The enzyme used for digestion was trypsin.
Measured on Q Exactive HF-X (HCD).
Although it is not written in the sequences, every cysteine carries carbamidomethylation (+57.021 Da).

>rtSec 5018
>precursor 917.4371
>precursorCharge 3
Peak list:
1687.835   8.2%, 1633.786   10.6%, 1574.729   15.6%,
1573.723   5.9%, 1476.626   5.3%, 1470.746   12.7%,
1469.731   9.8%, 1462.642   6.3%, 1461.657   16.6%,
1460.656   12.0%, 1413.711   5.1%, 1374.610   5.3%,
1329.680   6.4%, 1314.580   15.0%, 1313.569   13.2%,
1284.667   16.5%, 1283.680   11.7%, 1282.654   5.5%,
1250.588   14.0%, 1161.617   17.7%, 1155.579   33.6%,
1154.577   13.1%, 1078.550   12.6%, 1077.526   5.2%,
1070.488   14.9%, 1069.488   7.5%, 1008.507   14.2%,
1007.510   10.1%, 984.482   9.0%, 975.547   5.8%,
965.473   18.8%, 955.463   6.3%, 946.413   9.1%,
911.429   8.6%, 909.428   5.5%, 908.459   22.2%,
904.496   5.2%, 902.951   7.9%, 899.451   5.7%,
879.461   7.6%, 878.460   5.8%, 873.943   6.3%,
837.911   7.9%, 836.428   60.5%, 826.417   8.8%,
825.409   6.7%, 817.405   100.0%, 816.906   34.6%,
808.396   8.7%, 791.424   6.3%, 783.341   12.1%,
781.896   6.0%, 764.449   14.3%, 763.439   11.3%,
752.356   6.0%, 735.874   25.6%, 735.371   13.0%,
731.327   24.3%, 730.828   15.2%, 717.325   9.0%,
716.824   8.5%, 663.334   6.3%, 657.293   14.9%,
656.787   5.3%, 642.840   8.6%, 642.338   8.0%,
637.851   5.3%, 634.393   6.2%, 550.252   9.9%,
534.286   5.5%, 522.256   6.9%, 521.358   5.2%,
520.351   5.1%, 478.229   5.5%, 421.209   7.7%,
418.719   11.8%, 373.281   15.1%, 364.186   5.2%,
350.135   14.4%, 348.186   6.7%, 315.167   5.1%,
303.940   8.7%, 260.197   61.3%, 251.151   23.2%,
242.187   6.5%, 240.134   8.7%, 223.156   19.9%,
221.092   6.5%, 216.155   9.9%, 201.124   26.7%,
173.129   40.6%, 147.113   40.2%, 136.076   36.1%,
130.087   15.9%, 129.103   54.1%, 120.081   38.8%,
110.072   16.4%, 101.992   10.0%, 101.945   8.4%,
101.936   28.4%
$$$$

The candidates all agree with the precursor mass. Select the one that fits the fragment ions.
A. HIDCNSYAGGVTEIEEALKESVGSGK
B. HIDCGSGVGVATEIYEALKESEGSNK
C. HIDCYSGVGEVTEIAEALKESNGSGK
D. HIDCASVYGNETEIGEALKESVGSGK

D fits best. Matches (b and y ions) = 9 for A, 4 for B, 4 for C and 18 for D.

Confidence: 99%
Marked peaks: 110.072: immonium H; 129.103: y1-H2O; 130.087: y1-NH3; 136.076: immonium Y; 147.113: y1; 223.156: a2; 251.151: b2; 348.186: y4; 534.286: y6; 637.851: y13^2+; 663.334: y7; 783.341: b7; 791.424: y8; 808.396: y16-H2O^2+; 817.405: y16^2+; 902.951: y18^2+; 904.496: y9; 911.429: prec-H2O^3+; 946.413: b8; 975.547: y10; 984.482: y19^2+; 1077.526: y21^2+; 1161.617: y12; 1250.588: y24^2+; 1476.626: b13
Probably co-isolated: SIYGEKFEDENFILK (2+, m/z 916.46): 201.124: b2; 260.197: y2; 364.186: b3; 373.281: y3; 421.209: b4; 520.351: y4; 550.252: b5; 634.393: y5; 763.439: y6; 825.409: b7; 878.460: y7; 1007.510: y8; 1069.488: b9; 1154.577: y9